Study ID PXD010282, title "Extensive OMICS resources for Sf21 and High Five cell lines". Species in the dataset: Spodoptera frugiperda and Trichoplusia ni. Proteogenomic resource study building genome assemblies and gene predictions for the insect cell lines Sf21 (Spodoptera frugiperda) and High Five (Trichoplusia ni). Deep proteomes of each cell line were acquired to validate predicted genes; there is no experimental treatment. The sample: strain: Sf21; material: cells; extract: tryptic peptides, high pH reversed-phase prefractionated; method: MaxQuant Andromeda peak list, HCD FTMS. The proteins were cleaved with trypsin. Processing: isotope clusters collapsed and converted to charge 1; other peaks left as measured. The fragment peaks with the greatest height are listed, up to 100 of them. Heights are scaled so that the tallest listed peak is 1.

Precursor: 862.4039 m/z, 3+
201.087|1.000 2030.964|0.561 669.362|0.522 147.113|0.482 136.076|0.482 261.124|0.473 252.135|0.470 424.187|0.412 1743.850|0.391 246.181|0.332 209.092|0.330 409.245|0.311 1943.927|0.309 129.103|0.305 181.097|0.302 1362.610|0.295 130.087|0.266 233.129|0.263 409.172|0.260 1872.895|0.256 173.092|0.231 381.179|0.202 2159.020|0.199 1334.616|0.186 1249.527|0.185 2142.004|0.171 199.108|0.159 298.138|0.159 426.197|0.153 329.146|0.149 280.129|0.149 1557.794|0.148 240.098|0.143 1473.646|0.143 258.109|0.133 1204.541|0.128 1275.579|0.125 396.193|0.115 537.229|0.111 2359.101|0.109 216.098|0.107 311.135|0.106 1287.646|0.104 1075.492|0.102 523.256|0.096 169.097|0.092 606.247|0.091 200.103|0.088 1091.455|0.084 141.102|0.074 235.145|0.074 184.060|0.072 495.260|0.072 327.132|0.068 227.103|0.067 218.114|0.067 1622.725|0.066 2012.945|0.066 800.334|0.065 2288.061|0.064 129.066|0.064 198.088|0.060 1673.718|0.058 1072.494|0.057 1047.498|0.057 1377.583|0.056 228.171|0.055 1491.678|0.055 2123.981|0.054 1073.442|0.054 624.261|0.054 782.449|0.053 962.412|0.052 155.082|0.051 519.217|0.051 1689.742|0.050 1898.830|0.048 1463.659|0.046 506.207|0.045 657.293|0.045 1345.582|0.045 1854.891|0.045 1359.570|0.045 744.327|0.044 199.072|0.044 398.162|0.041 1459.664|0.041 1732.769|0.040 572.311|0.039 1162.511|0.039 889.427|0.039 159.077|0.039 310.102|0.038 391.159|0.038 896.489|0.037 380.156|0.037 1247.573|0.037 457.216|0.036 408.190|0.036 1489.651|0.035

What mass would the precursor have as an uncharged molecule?
With 1.00728 as the proton mass, (m/z − 1.00728) × 3 = 2584.190 Da.

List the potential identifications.
EPAEQSAEGENRPMYNLPYYVK
Probability correct: 99%

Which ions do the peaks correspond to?
201.087 internal-AE, 2030.964 y_17, 669.362 y_5, 147.113 y_1, 136.076 immonium Y, 261.124 internal-PY, 424.187 internal-PYY, 1743.850 y_14, 246.181 y_2, 209.092 b_2-H2O, 409.245 y_3, 1943.927 y_16, 129.103 y_1-H2O, 130.087 y_1-NH3, 233.129 internal-PY-CO, 409.172 b_4-H2O, 1872.895 y_15, 173.092 internal-AE-CO, 2159.020 y_18, 2142.004 y_18-NH3, 199.108 a_2, 298.138 b_3, 426.197 internal-PAEQ, 329.146 internal-AEQ, 280.129 b_3-H2O, 1557.794 y_12, 240.098 internal-EQ-H2O, 258.109 internal-EQ, 537.229 b_5-H2O, 2359.101 y_20, 216.098 internal-QS, 311.135 internal-AEQ-H2O, 1287.646 y_10, 523.256 internal-PYYV, 169.097 internal-PA, 141.102 internal-PA-CO, 327.132 internal-YY, 227.103 b_2, 2012.945 y_17-H2O, 2288.061 y_19, 198.088 internal-QS-H2O, 228.171 y_2-H2O, 624.261 b_6-H2O, 782.449 y_6, 1898.830 b_17-H2O, 506.207 internal-PMYN, 1854.891 y_15-H2O, 572.311 y_4, 159.077 internal-SA, 896.489 y_7, 457.216 internal-GENR

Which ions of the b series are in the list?
b2 and b3.

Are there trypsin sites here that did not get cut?
Missed cleavages: none.